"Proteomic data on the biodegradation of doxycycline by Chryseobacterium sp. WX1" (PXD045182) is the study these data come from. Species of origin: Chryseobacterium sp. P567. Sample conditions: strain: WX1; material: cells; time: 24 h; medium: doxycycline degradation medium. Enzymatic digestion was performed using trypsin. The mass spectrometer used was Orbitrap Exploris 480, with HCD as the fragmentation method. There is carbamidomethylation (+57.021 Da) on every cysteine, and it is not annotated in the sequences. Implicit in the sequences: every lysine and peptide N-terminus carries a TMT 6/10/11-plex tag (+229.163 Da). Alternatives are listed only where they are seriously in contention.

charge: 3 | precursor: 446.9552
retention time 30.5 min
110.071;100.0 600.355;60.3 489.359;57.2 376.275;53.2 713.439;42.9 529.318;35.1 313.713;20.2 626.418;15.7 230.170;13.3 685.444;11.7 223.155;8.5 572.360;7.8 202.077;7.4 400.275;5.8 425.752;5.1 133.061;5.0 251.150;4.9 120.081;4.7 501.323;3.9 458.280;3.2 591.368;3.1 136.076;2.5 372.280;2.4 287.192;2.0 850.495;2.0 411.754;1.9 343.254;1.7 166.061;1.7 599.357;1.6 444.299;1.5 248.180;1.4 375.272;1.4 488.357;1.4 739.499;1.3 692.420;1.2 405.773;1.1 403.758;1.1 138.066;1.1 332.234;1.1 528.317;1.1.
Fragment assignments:
376.275: y1 +K
489.359: y2 +I
626.418: y3 +H
313.713: y3²⁺
739.499: y4 +L
405.773: y5²⁺ +A
287.192: b1 +G
400.275: b2 +L
529.318: b3 +Q[Deamidated]
600.355: b4 +A
713.439: b5 +L
850.495: b6 +H
425.752: b6²⁺
372.280: a2
501.323: a3
572.360: a4
685.444: a5
223.155: int LH-CO
251.150: int LH
110.071: imm. H
230.170: cleaved tag
Proposed sequence: GLQ[Deamidated]ALHIK, firm
Mods: deamidation on Q3; Precursor error: +0.1 ppm; Explained intensity: 91%; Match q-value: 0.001; Residues whose order the peaks leave open: none